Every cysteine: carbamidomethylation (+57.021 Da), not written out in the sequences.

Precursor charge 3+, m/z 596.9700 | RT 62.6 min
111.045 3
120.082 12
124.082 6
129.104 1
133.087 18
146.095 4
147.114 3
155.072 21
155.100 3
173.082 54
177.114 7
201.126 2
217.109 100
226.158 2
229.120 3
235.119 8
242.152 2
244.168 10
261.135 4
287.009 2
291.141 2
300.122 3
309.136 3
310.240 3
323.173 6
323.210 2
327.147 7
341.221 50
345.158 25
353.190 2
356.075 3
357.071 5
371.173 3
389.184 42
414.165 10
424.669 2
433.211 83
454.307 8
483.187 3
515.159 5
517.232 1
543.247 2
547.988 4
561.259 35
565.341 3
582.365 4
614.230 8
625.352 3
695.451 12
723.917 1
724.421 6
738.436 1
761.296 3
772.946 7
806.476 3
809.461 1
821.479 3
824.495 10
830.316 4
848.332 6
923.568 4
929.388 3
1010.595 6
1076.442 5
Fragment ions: 341.22: y3, 695.45: y6, 120.08: Imm-F, 244.17: y2, 824.50: y7, 614.23: b5-H2O, 454.31: y4, 1010.60: y9, 848.33: b7-H2O, 1076.44: b9-H2O, 582.37: y5, 923.57: y8, 147.11: y1, 761.30: b6-H2O, 565.34: y5-NH3, 226.16: y2-H2O, 323.21: y3-H2O, 129.10: y1-H2O
Best candidate: (+42.01)-SDNCIFSVELQLPPK 99%
Modifications: acetylation on the N-terminus
Theoretical neutral mass: 1787.8764 Da
Error: +6.6 ppm
Share of listed intensity explained: 22%
Bonds covered: 9 of 14
From protein: Amine oxidase [copper-containing] 2 (AOC2, O75106)
Location: 88-102
Taxon: Homo sapiens
Precursor neutral mass: 1787.888 Da

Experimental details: Biological source: Homo sapiens. Spectra were acquired by HCD fragmentation.